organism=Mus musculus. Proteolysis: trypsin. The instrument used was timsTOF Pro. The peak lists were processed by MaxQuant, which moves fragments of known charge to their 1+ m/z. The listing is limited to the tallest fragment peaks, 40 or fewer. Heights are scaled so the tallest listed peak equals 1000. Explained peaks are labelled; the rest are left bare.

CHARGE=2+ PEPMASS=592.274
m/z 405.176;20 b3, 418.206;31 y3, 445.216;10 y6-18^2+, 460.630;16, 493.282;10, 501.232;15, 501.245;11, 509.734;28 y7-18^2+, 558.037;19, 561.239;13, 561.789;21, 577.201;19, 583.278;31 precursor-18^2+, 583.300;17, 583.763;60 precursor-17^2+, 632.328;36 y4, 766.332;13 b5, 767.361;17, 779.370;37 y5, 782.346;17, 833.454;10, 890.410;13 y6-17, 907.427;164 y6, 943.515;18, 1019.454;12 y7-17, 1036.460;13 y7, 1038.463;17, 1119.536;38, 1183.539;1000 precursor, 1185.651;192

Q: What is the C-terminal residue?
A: Arginine (R).

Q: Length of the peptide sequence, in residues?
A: Peptide length = 8 residues.

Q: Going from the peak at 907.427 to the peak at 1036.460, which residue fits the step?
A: Observed difference: 129.033. Matching residue: glutamate (E). Residue mass: 129.043.

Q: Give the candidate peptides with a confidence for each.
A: {"FEQM(+15.99)K(+86.04)QDR": "highly likely, 90%"}

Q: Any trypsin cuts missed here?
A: It has none.

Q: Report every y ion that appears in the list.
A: y3, y4, y5, y6 and y7.

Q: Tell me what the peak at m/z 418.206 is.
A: Ion y3 is the peak at m/z 418.206: the last 3 residues (QDR), charge 1+.